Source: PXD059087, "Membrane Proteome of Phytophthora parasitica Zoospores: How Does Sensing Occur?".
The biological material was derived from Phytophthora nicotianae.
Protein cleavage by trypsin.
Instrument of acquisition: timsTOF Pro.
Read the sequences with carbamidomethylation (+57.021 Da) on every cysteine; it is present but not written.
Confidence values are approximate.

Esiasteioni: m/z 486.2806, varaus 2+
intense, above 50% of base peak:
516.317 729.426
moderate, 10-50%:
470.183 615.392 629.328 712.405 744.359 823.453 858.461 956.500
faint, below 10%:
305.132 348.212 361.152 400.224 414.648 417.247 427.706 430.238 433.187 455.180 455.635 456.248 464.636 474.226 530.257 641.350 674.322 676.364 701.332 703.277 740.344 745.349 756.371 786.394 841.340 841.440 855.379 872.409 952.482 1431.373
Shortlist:
#1 LENVVVNGK [very strong, 99%]
Modifications: none; Chemical formula: C42H74N12O14; Mass error: +2.0 ppm; Cleavages seen: 5 of 8; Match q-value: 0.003; Observed mass: 970.547 Da; Order not fixed by the main ion series: V6-K9
Fragment assignments:
| m/z | ion |
|---|---|
| 400.224 | y4-NH3+ |
| 417.247 | y4+ |
| 456.248 | b4+ |
| 516.317 | y5+ |
| 615.392 | y6+ |
| 712.405 | y7-NH3+ |
| 729.426 | y7+ |
| 841.440 | y8-NH3+ |
| 858.461 | y8+ |